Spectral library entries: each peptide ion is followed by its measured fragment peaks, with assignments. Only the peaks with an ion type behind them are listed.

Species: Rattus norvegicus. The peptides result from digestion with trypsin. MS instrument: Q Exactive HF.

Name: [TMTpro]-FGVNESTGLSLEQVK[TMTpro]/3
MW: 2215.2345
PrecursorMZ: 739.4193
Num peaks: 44
173.128 9 LS-CO internal
183.113 5 LS-H2O internal
201.123 9 LS internal
240.098 6 EQ-H2O internal
240.134 4 GLS-H2O internal
243.134 3 LE internal
244.093 7 NE internal
258.109 5 EQ internal
258.145 4 GLS internal
305.215 7 cleaved tag
330.166 3 SLE internal
371.192 3 LEQ internal
451.320 100 y1
452.283 12 b1
509.305 14 b2
550.389 50 y2
580.378 5 a3
608.373 45 b3
660.437 8 y3-H2O
661.421 15 y3-NH3
678.447 31 y3
722.416 44 b4
789.479 8 y4-H2O
790.469 4 y4-NH3
807.490 34 y4
823.464 6 a5
834.430 4 b5-NH3
851.458 63 b5
910.496 3 a6
920.479 18 b6-H2O
920.573 12 y5
938.490 29 b6
1007.606 14 y6
1011.544 3 a7
1021.527 18 b7-H2O
1039.539 16 b7
1078.549 41 b8-H2O
1096.560 47 b8
1181.650 6 a9
1191.628 3 b9-H2O
1209.643 16 b9
1278.664 21 b10-H2O
1296.676 13 b10
1538.802 2 b12
Confidence: 0.99

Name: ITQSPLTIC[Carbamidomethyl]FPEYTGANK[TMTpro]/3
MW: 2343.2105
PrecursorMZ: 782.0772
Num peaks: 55
120.081 34 imm F
136.076 52 imm Y
159.077 9 TG internal
183.149 7 PL-CO internal
187.144 9 a2
197.129 7 b2-H2O
199.108 17 PE-CO internal
211.144 7 PL internal
215.139 10 b2
216.098 7 QS internal
227.103 49 PE internal
230.114 12 TQ internal
265.119 7 YT internal
274.122 6 IC[Carbamidomethyl] internal
280.112 11 C[Carbamidomethyl]F-CO internal
294.181 18 PLT-H2O internal
305.215 16 cleaved tag
308.107 8 C[Carbamidomethyl]F internal
312.192 14 PLT internal
317.146 9 TQS internal
325.187 13 b3-H2O
374.169 13 FPE internal
390.166 19 PEY internal
399.224 6 SPLT internal
412.219 5 b4-H2O
425.276 7 PLTI internal
430.230 14 b4
451.320 51 y1
491.214 7 PEYT internal
509.273 6 b5-H2O
527.283 7 b5
534.202 5 C[Carbamidomethyl]FPE internal
548.337 9 y2-NH3
565.363 85 y2
622.358 7 b6-H2O
636.401 31 y3
640.367 10 b6
676.395 9 y4-NH3
693.422 100 y4
723.404 18 b7-H2O
732.376 6 PLTIC[Carbamidomethyl]F internal
741.415 11 b7
777.444 6 y5-NH3
794.470 68 y5
836.488 13 b8-H2O
854.498 9 b8
939.524 6 y6-H2O
957.534 26 y6
1014.531 8 b9
1086.575 9 y7
1143.590 6 b10-H2O
1161.598 7 b10
1165.614 26 y8-H2O
1183.629 51 y8
1330.697 11 y9
Confidence: 0.99

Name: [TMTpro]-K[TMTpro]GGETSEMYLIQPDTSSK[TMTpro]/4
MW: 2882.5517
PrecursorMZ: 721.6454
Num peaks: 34
136.076 18 imm Y
185.092 2 PD-CO internal
213.087 5 PD internal
242.150 2 IQ internal
305.214 3 cleaved tag
314.135 3 PDT internal
451.320 12 y1
490.805 2 b4++
538.352 10 y2
625.385 10 y3
726.432 10 y4
823.446 1 y5-H2O
841.459 6 y5
920.503 7 y6-H2O
938.512 41 y6
1048.560 5 y7-H2O
1049.544 4 y7-NH3
1066.569 2 y7
1081.650 4 b5
1150.672 3 b6-H2O
1168.682 5 b6
1269.731 4 a7
1279.714 4 b7-H2O
1297.725 56 b7
1400.771 7 a8
1410.756 2 b8-H2O
1428.766 92 b8
1563.835 17 a9
1573.818 2 b9-H2O
1591.829 100 b9
1676.920 6 a10
1704.912 47 b10
1817.999 5 b11
1946.058 2 b12
Confidence: 0.99

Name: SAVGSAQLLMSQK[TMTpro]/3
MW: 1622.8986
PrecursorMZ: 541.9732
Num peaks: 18
159.076 19 b2
198.087 5 GSA-H2O internal
216.098 5 GSA internal
258.146 5 b3
287.135 4 SAQ internal
305.214 17 cleaved tag
344.157 5 GSAQ internal
451.320 100 y1
455.224 5 b6-H2O
473.235 3 b6
561.370 7 y2-H2O
562.351 23 y2-NH3
579.379 22 y2
601.294 7 b7
649.382 7 y3-NH3
666.412 61 y3
714.375 3 b8
797.452 7 y4
Confidence: 0.99

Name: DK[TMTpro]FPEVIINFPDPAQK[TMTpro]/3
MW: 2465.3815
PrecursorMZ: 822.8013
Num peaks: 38
120.081 14 imm F
141.102 4 PA-CO internal
169.097 4 PA internal
199.108 4 PE-CO internal
213.087 6 PD internal
227.103 20 PE internal
228.134 4 IN internal
234.124 3 NF-CO internal
262.120 3 NF internal
297.156 4 PAQ internal
305.215 9 cleaved tag
326.171 18 PEV internal
374.171 3 FPE internal
451.320 34 y1
548.337 17 b2
562.352 7 y2-NH3
579.378 25 y2
650.417 11 y3
667.411 5 a3
695.406 50 b3
730.443 6 y4-NH3
747.469 100 y4
806.475 4 K[TMTpro]FPE internal
862.495 12 y5
893.506 4 a5
921.501 30 b5
959.549 65 y6
992.575 13 a6
1002.559 3 b6-H2O
1020.569 47 b6
1105.661 6 a7
1106.613 12 y7
1115.644 3 b7-H2O
1133.654 29 b7
1220.660 5 y8
1246.739 7 b8
1360.782 5 b9
1507.851 10 b10
Confidence: 0.99

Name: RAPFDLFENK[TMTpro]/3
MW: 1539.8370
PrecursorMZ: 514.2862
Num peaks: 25
120.081 80 imm F
211.119 2 b2-NH3
228.146 4 b2
249.123 4 FE-CO internal
277.118 4 FE internal
294.150 1 b5++
305.214 10 cleaved tag
360.155 2 PFD internal
444.272 1 a4
451.320 18 y1
472.267 4 b4
548.336 5 y2-NH3
565.363 24 y2
570.267 5 b5-NH3
587.294 100 b5
672.383 3 a6
676.395 5 y3-H2O
677.378 4 y3-NH3
694.406 14 y3
700.378 49 b6
819.451 14 a7
841.474 2 y4
847.446 13 b7
948.494 4 a8
976.489 3 b8
Confidence: 0.99